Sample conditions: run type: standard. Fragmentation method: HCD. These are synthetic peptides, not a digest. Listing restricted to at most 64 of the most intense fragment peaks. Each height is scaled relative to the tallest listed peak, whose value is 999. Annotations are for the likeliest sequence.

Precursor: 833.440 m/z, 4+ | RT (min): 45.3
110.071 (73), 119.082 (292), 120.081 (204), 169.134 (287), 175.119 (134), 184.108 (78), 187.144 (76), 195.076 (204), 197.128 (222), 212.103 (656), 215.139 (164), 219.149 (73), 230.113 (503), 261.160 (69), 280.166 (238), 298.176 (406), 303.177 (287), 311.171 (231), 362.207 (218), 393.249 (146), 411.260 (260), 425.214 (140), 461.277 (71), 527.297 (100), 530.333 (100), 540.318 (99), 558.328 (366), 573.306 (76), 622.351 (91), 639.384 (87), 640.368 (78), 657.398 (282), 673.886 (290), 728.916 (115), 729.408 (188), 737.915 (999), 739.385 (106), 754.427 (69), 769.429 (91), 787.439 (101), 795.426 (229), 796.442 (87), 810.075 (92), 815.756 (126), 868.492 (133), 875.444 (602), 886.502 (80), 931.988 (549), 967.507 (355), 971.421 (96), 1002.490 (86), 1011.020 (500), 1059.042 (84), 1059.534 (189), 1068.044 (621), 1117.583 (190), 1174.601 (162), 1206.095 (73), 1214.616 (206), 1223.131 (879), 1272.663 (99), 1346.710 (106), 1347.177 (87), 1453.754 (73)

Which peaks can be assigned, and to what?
{"175.119": "y1 +R", "303.177": "y2 +Q", "739.385": "y6", "673.886": "y12^2", "737.915": "y13^2 +Q", "795.426": "y14^2 +D", "875.444": "y15^2 +C(cam)", "931.988": "y16^2 +L", "967.507": "y17^2 +A", "1011.020": "y18^2 +S", "1068.044": "y19^2 +N", "1117.583": "y20^2 +V", "1174.601": "y21^2 +N", "1223.131": "y22^2 +P", "815.756": "y22^3", "1272.663": "y23^2 +V", "230.113": "b2 +TQ", "640.368": "b6", "787.439": "b7 +F", "886.502": "b8 +V", "728.916": "y13-18^2", "729.408": "y13-17^2", "1059.042": "y19-18^2", "1059.534": "y19-17^2", "1214.616": "y22-17^2", "212.103": "b2-18", "622.351": "b6-18", "769.429": "b7-18", "868.492": "b8-18", "169.134": "int(PV-28)", "187.144": "int(TL-28)", "197.128": "int(PV)", "215.139": "int(TL)", "261.160": "int(LF)", "280.166": "int(PVT-18)", "298.176": "int(PVT)", "311.171": "int(VPN)", "362.207": "int(TLF)", "411.260": "int(PVTL)", "425.214": "int(PNVN)", "461.277": "int(VTLF)", "558.328": "int(PVTLF)", "657.398": "int(PVTLFV)", "110.071": "imm(H)", "120.081": "imm(F)"}

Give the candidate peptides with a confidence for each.
TQPVTLFVPNVNSALC(cam)DQPVVRGVGIHEQR
Posterior probability: 99%

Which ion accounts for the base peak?
m/z 737.915 is assigned as y13^2, that is, the last 13 residues (QPVVRGVGIHEQR), charge 2+.

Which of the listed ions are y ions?
y1, y2, y6, y12, y13, y14, y15, y16, y17, y18, y19, y20, y21, y22 and y23.

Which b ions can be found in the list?
b2, b6, b7 and b8.

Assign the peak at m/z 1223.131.
Ion y22^2 is the peak at m/z 1223.131: the last 22 residues (PNVNSALCDQPVVRGVGIHEQR), charge 2+.